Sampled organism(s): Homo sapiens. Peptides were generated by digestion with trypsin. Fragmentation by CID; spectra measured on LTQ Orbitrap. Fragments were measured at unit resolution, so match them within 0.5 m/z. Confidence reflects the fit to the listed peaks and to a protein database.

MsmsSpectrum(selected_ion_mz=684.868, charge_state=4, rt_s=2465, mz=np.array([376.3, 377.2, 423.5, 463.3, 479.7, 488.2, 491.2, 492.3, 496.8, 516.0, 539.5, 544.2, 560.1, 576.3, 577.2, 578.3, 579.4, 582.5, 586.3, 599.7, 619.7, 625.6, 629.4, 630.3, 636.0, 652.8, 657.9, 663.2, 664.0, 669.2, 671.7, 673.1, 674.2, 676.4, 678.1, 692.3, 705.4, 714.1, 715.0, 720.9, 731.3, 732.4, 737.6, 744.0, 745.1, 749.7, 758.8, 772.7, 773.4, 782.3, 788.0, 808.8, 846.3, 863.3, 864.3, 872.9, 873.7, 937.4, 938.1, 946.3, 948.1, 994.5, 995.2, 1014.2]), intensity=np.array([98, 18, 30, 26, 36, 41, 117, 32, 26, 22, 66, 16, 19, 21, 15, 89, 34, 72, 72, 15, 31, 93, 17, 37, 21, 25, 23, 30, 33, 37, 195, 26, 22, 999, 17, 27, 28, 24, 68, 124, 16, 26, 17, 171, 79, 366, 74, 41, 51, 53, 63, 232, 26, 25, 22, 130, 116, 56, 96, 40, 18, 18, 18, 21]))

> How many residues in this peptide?
Length: 19 residues.

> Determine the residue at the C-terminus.
K (lysine).

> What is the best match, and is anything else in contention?
(tmt)-K(tmt)LEEVLSTEGAEENGNSDK(tmt)
Probability correct: 99%

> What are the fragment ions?
y1+ at 376.3, y1+ iso1 at 377.2, y2+ at 491.2, y2+ iso1 at 492.3, y3+ at 578.3, y3+ iso1 at 579.4, y10++ at 625.6, y4+ at 692.3, y5+ or b17+++ at 749.7, b11++ at 808.8, y6+ at 863.3, b12++ at 872.9

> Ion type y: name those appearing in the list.
y1, y2, y3, y4, y6 and y10.

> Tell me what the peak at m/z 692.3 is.
m/z 692.3 is labelled y4+, which refers to the last 4 residues (NSDK), charge 1+.

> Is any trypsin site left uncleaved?
Cleavage did not occur after K1; the total is 1.